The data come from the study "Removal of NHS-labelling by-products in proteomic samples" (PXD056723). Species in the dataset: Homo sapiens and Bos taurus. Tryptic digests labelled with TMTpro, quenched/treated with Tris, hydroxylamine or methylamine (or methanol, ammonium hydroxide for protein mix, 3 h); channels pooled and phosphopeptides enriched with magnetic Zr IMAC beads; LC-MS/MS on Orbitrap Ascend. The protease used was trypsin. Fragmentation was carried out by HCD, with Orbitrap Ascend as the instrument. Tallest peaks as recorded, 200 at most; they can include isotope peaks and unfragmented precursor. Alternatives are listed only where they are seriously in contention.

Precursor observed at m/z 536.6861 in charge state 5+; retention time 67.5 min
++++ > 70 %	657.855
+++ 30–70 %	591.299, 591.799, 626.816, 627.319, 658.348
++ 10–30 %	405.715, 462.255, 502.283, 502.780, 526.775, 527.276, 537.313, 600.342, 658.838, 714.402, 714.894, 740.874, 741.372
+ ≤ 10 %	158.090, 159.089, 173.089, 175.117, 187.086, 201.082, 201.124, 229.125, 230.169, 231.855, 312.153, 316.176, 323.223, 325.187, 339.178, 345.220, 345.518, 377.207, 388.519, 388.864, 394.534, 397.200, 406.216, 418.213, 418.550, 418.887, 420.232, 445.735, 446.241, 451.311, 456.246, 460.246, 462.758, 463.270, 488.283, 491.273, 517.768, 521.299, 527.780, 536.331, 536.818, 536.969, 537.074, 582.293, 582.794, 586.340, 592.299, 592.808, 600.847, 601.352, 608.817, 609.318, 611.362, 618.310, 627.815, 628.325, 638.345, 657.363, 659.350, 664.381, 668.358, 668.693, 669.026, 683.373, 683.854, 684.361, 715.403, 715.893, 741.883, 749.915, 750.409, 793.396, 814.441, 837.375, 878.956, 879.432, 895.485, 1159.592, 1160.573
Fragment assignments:
- y1 +R, 175.117
- y3 +VA, 345.220
- y4 +D, 460.246
- y6^2 +HR, 377.207
- y7^2 +G, 405.715
- y8^2 +L, 462.255
- y9^2 +E, 526.775
- y10^2 +E, 591.299
- y10^3, 394.534
- y11^2 +A, 626.816
- y11^3, 418.213
- y12^2 +L, 683.373
- y13^2 +D, 740.874
- y16^2 +LPV, 895.485
- y18^3 +GR, 668.358
- b1 +(+304.21)-D, 420.232
- b2 +A, 491.273
- b5^2 +WGR, 445.735
- b6^2 +L, 502.283
- b8^2 +PV, 600.342
- b9^2 +D, 657.855
- b10^2 +L, 714.402
- b11^2 +A, 749.915
- b12^2 +E, 814.441
- b13^2 +E, 878.956
- y1-NH3, 158.090
- y2-NH3, 229.125
- y7-NH3, 793.396
- y7-NH3^2, 397.200
- y9-H2O^2, 517.768
- y10-H2O^2, 582.293
- y10-NH3^2, 582.794
- y11-NH3^2, 618.310
- b18-NH3^2, 1159.592
- a2, 463.270
- int(PVD), 312.153
- imm W, 159.089
- y7^2 13C, 406.216
- y11^3 13C, 418.550
- y11^3 13C2, 418.887
- b5^2 13C, 446.241
- y8^2 13C, 462.758
- b6^2 13C, 502.780
- y9^2 13C, 527.276
- y9^2 13C2, 527.780
- y10^2 13C, 591.799
- y10^2 13C2, 592.299
- b8^2 13C, 600.847
- b8^2 13C2, 601.352
- y11^2 13C, 627.319
- y11^2 13C2, 627.815
- y18^3 13C, 668.693
- y18^3 13C2, 669.026
- y13^2 13C, 741.372
Call: (+304.21)-DAWGRLPVDLAEELGHRDVAR (very strong, 99%)
Modifications: a TMTpro tag on the N-terminus | Chemical formula: C111[13C]7H188N34[15N]2O35 | Calculated mass: 2678.4213 Da | Precursor error: -10.1 ppm | Source protein: Cyclin-dependent kinase inhibitor 2A (CDKN2A, P42771) | Organism: Homo sapiens